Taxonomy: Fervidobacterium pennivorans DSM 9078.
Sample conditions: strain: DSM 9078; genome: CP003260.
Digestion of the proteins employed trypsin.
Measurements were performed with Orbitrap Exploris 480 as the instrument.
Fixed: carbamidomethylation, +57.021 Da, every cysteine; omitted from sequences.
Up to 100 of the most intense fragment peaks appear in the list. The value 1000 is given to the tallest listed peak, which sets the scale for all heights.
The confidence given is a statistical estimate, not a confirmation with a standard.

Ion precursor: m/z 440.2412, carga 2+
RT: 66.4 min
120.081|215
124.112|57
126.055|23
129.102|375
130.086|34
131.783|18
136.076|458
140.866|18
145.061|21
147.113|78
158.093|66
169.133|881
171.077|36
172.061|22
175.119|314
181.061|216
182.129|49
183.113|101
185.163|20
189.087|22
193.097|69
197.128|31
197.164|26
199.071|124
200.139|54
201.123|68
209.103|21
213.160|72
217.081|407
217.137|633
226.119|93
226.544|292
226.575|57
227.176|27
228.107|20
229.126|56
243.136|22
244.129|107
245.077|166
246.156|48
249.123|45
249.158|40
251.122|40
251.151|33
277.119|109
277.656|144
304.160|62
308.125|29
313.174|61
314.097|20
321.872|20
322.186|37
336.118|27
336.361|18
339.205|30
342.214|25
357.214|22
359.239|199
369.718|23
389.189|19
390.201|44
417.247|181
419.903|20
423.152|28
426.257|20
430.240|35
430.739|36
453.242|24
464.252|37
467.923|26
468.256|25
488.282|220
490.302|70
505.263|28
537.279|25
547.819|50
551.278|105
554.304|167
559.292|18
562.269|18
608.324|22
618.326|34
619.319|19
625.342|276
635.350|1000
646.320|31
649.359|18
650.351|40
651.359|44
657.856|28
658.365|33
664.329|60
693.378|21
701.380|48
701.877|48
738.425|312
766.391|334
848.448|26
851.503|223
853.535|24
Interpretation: LMFELAR [uncertain]; or LMFEIAR [uncertain]
Leucine and isoleucine cannot be told apart here.
Fragment ions, assuming the first: immonium F (120.081); y1-17 (158.093); y1 (175.119); a2 (217.137); y2-17 (229.126); y2 (246.156); y3-17 (342.214); y3 (359.239); internal FEL (390.201); y4 (488.282); y5-17 (618.326); y5 (635.350); y6 (766.391)